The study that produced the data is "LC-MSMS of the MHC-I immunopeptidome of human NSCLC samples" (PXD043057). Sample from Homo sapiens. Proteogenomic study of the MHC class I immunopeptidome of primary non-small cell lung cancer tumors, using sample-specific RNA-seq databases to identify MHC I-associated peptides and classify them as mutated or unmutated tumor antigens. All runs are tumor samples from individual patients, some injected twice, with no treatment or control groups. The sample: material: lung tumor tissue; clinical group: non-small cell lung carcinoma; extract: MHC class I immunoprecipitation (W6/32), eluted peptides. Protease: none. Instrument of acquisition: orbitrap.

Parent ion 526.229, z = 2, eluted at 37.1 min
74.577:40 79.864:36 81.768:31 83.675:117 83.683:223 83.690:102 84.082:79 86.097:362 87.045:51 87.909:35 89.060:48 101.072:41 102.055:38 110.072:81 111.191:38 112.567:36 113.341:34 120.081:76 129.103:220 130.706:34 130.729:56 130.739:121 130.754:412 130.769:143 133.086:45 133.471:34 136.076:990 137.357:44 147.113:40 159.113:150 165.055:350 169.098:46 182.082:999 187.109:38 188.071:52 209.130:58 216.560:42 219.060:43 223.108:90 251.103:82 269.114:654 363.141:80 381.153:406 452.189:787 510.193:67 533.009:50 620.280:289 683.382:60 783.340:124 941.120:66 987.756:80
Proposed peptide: NEHAPAYSY - almost certain
Chemical formula: C47H62N12O16
Intensity explained: 56%
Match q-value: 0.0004
Taxon: Homo sapiens
Observed mass: 1050.443 Da
Peak labels: [(102.055, "imm E"), (110.072, "imm H"), (136.076, "imm Y"), (169.098, "internal AP"), (182.082, "y1"), (251.103, "y2-H2O"), (269.114, "y2"), (363.141, "b3-H2O"), (381.153, "b3"), (452.189, "b4"), (620.280, "b6"), (783.340, "b7")]